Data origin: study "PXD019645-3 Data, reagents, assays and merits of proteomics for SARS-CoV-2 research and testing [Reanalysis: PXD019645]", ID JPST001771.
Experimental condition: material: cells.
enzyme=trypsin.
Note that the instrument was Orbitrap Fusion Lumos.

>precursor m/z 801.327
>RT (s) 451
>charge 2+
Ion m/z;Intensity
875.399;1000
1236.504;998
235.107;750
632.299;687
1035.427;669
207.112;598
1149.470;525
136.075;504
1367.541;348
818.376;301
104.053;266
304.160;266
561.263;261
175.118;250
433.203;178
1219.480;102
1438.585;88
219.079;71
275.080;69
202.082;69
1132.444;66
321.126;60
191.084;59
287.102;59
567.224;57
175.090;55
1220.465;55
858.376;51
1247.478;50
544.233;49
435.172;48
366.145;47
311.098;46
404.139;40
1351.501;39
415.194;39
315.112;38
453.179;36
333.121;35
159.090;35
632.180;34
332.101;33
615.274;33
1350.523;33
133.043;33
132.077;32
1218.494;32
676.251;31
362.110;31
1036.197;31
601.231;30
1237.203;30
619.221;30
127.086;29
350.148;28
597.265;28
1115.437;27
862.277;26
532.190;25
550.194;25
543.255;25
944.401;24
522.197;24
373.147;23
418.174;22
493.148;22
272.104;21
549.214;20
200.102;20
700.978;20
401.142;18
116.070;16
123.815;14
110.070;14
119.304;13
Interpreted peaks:
| m/z | ion |
|---|---|
| 104.05 | Imm-M |
| 133.04 | Imm-C(cam) |
| 136.08 | Imm-Y |
| 159.09 | Imm-W |
| 175.12 | y1+ |
| 191.08 | int MS-CO |
| 200.10 | int AQ |
| 202.08 | int SN |
| 207.11 | a2+ |
| 219.08 | int MS |
| 235.11 | b2+ |
| 275.08 | int NC(+57.02) |
| 304.16 | y2+ |
| 315.11 | int MSN-H2O |
| 332.10 | int NC(+57.02)G |
| 333.12 | int MSN |
| 362.11 | int SNC(+57.02) |
| 366.15 | b3+ |
| 404.14 | int C(+57.02)GW |
| 415.19 | y3-H2O+ |
| 433.20 | y3+ |
| 435.17 | b4-H2O+ |
| 453.18 | b4+ |
| 543.26 | y4-H2O+ |
| 544.23 | y4-NH3+ |
| 549.21 | b5-H2O+ |
| 550.19 | b5-NH3+ |
| 561.26 | y4+ |
| 567.22 | b5+ |
| 615.27 | y5-NH3+ |
| 632.30 | y5+ |
| 818.38 | y6+ |
| 858.38 | y7-NH3+ |
| 875.40 | y7+ |
| 1035.43 | y8+ |
| 1132.44 | y9-NH3+ |
| 1149.47 | y9+ |
| 1218.49 | y10-H2O+ |
| 1219.48 | y10-NH3+ |
| 1236.50 | y10+ |
| 1350.52 | y11-NH3+ |
| 1367.54 | y11+ |
| 1438.59 | y12+ |
Best candidate: YAMSNC(+57.02)GWAQEER
ID confidence: high
Close rivals: none found
Mods: carbamidomethylation on C6
Theoretical neutral mass: 1600.6399 Da
Bonds covered: 12 of 12